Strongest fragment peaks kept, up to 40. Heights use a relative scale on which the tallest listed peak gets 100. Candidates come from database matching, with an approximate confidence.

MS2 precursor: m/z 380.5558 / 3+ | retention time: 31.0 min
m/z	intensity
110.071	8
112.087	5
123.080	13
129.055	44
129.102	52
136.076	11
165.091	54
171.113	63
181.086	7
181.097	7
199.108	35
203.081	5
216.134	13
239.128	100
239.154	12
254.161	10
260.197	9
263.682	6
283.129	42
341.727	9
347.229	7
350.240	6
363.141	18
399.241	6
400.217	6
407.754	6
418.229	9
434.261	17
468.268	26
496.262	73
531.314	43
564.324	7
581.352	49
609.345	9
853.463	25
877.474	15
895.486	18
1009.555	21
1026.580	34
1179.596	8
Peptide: RPQGGLPSSKL
ID confidence: firm
Formula: C49H86N16O15 | Monoisotopic mass: 1138.6459 Da | Precursor mass error: -0.3 ppm | Intensity explained: 27% | Cleavages seen: 6 of 10 | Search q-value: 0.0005 | From protein: Probable helicase senataxin (SETX, Q7Z333) | Precursor neutral mass: 1138.646 Da
Fragment ions: y2 = 260.197; y3 = 347.229; y4 = 434.261; y5 = 531.314; b2 = 254.161; b5 = 496.262; b6 = 609.345; a5 = 468.268; a6 = 581.352; immonium R-NH3 = 112.087

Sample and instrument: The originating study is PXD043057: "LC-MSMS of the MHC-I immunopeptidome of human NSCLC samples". Origin (species): Homo sapiens. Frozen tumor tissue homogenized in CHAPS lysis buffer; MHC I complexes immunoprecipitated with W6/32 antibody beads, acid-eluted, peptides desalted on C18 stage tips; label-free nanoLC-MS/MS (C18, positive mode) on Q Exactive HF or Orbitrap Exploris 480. The sample: material: lung tumor tissue; clinical group: non-small cell lung carcinoma; extract: MHC class I immunoprecipitation (W6/32), eluted peptides. No digest: the peptides were measured without adding a protease.